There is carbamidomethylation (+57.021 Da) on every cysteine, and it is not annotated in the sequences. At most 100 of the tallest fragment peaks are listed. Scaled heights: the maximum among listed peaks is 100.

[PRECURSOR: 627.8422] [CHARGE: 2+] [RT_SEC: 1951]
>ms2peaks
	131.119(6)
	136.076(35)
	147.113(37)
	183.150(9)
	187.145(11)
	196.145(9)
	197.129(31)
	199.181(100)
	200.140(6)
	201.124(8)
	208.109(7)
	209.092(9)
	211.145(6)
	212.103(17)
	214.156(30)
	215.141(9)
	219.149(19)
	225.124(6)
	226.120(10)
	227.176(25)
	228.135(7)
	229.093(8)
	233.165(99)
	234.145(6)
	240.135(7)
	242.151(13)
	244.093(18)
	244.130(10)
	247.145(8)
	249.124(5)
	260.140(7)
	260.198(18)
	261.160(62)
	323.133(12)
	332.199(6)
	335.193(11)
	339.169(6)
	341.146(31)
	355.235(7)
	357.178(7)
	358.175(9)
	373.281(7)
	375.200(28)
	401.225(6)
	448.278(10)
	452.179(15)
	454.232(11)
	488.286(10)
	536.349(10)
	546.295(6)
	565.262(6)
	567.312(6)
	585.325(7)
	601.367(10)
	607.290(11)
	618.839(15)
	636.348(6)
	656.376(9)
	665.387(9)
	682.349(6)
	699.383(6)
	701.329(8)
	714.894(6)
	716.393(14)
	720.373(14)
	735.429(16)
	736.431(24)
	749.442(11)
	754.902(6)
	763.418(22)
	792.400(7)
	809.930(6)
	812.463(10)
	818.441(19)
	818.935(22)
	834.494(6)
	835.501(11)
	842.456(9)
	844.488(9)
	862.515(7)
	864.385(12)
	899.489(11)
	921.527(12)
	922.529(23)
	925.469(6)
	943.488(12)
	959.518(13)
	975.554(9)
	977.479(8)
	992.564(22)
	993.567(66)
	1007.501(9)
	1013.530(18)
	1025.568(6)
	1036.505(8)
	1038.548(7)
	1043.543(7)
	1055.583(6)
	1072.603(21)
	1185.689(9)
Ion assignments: y1 = 147.113, imm. Y = 136.076, a2 = 214.156, y8 = 1013.530, y2 = 260.198, precursor-H2O(2+) = 618.839, b2 = 242.151, b7-H2O = 864.385, y7 = 899.489, y6 = 812.463, y4 = 536.349, y5 = 665.387, b8-H2O = 977.479, b6-H2O = 701.329, y3 = 373.281, b2-NH3 = 225.124, b3-NH3 = 339.169
Peptide call: QINSFEYIIK (confidence 99%)
Molecular formula: C59H91N13O17 | Calculated monoisotopic mass: 1253.6656 Da | Mass error: +3.4 ppm | Intensity explained: 17% | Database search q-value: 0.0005 | Observed mass: 1253.670 Da | Residues the ladder does not order: Q1-I2
Probably co-isolated: FLASVSTVLTSK (2+), giving y2 = 234.145, b2 = 261.160, b3 = 332.199, y3 = 335.193, y4 = 448.278, y7 = 735.429, y8 = 834.494, y9 = 921.527, y10 = 992.564

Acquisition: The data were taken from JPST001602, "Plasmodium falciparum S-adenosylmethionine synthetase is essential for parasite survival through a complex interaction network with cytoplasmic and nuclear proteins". Conditions of this sample: organism: Plasmodium falciparum; strain: NF54; extract: streptavidin pull-down of biotinylated proteins; method: nanoLC-MS/MS Orbitrap Exploris 480 DDA positive mode. Protease used: trypsin. Which fragmentation method? HCD.